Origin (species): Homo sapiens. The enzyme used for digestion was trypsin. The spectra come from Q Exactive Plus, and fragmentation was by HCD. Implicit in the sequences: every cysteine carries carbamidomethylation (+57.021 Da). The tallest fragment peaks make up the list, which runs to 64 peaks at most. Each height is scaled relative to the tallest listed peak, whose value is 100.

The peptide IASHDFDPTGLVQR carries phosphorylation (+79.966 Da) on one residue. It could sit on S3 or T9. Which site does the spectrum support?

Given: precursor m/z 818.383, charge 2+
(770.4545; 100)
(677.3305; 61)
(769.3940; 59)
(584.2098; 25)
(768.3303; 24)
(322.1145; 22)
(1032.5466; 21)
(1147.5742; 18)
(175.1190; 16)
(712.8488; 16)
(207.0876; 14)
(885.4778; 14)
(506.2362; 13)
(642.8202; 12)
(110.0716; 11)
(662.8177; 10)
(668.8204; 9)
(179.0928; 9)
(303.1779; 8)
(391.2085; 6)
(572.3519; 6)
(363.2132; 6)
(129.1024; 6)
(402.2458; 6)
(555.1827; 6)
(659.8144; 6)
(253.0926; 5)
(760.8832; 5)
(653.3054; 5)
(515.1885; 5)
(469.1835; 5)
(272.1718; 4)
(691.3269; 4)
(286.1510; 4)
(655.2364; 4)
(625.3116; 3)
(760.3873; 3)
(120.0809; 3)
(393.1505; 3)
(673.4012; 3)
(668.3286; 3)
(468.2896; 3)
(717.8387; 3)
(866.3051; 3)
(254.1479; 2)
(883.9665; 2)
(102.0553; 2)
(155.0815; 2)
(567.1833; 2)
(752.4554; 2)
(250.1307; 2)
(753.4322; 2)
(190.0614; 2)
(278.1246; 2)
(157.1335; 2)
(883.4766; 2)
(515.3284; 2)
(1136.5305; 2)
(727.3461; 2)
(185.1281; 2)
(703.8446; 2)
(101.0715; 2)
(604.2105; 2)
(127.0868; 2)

Answer: S3 (IAS[+79.9663]HDFDPTGLVQR). y7 at 770.4545, y9 at 1032.5466 and y10 at 1147.5742 can be matched with the modification on S3, but not with it on T9.

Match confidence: secure
Peaks accounted for: imm Q at 101.0715, imm H at 110.0716, imm F at 120.0809, a2 at 157.1335, y1 at 175.1190, b2 at 185.1281, int(HD) at 253.0926, b3-H3PO4 at 254.1479, y2-NH3 at 286.1510, y2 at 303.1779, b4-H3PO4 at 391.2085, y3 at 402.2458, b5-H3PO4 at 506.2362, int(HDFD) at 515.1885, y4 at 515.3284, y5 at 572.3519, b5 at 604.2105, y11++ at 642.8202, b6-H3PO4 at 653.3054, y6 at 673.4012, y12-H3PO4++ at 677.3305, y13-H3PO4++ at 712.8488, y7-NH3 at 753.4322, b7-H3PO4 at 768.3303, precursor-H3PO4++ at 769.3940, y7 at 770.4545, b7 at 866.3051, y8 at 885.4778, y9 at 1032.5466, b11-H3PO4 at 1136.5305, y10 at 1147.5742